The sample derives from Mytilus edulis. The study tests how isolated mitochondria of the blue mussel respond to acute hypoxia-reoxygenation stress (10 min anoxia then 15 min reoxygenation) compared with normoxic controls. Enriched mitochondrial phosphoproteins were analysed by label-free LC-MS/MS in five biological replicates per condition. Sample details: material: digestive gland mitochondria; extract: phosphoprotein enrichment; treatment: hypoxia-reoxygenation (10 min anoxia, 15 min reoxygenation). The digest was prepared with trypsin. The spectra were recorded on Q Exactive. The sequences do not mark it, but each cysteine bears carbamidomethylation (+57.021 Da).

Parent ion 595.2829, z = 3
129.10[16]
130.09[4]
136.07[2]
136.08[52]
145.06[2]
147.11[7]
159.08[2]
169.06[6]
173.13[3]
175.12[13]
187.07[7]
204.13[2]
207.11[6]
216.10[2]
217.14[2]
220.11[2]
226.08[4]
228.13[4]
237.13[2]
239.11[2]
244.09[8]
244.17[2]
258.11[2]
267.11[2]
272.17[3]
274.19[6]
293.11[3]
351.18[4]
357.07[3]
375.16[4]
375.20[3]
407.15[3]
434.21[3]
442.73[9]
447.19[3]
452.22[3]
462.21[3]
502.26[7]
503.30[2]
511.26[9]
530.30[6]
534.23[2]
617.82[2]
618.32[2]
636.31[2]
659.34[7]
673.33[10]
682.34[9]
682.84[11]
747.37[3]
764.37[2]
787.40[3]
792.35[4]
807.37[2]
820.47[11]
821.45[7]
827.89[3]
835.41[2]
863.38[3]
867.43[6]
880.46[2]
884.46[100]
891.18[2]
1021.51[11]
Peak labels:
* 136.08 = imm Y
* 159.08 = a2
* 169.06 = b2-H2O
* 175.12 = y1
* 187.07 = b2
* 216.10 = int. EN-CO
* 226.08 = int. EN-H2O
* 237.13 = int. VH
* 244.09 = int. EN
* 258.11 = b3
* 293.11 = int. YE
* 351.18 = int. NVH
* 407.15 = int. YEN
* 434.21 = y7-NH3++
* 442.73 = y7++
* 502.26 = y8-H2O++
* 511.26 = y8++
* 530.30 = y4
* 617.82 = y10++
* 618.32 = y10++ 13C
* 659.34 = y5
* 673.33 = y11-H2O++
* 682.34 = y11++
* 682.84 = y11++ 13C
* 787.40 = y6
* 827.89 = y14++
* 867.43 = y7-NH3
* 884.46 = y7
* 1021.51 = y8
Peptide matches:
1) EGAYENVHPQENQIR (0.99)
Modifications: none; Elemental formula: C75H114N24O27; Calculated mass: 1782.8285 Da; Cleavages seen: 11 of 14; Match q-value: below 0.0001; Protein: poly(A)-specific ribonuclease (MEDL_31196, A0A8S3S9R9); Protein's organism: Mytilus edulis; Residues the ladder does not order: N6-V7, N12-I14